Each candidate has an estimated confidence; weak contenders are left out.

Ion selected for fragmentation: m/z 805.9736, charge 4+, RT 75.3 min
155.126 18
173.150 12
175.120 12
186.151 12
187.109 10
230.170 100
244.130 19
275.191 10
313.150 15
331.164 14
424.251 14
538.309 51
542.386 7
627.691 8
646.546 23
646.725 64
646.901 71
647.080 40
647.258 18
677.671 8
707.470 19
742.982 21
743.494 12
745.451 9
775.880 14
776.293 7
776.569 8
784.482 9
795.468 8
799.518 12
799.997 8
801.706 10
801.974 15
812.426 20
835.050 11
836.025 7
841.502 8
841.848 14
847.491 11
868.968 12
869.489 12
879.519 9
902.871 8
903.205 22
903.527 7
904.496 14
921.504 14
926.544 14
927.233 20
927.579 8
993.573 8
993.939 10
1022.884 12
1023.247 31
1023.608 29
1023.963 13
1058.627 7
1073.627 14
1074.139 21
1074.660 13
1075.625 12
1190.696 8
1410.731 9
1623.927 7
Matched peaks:
175.120	y1
230.170	intact tag
244.130	b3
313.150	b4-H2O
331.164	b4
424.251	y5++
538.309	y7++
542.386	internal ALK[TMT6plex]
707.470	b10++
742.982	b11++
799.518	b12++
801.706	prec-NH3++++
812.426	y13++
835.050	b13++
841.502	y17+++
847.491	y5
868.968	y14++
902.871	y19+++
903.205	y19+++ iso1
904.496	y15++
926.544	y20+++
1073.627	b18++
1075.625	y7
1410.731	y10
Best hit: SGVSLAALK[TMT6plex]K[TMT6plex]ALAAAGYDVEK[TMT6plex]NNSR - almost certain
Modifications: a TMT 6/10/11-plex tag on K9, a TMT 6/10/11-plex tag on K10 and a TMT 6/10/11-plex tag on K21
Calculated mass: 3219.8548 Da
Precursor mass error: +3.3 ppm
Intensity explained: 41%
Bonds covered: 13 of 24
Stretches of unproven order: S1-V3, A7-L8, G16-D18, V19-E20, K21-S24

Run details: Species listed for the study: Homo sapiens and Rattus norvegicus. The proteins underwent Arg-C digestion. Note that the data were acquired on Orbitrap Fusion Lumos with HCD fragmentation.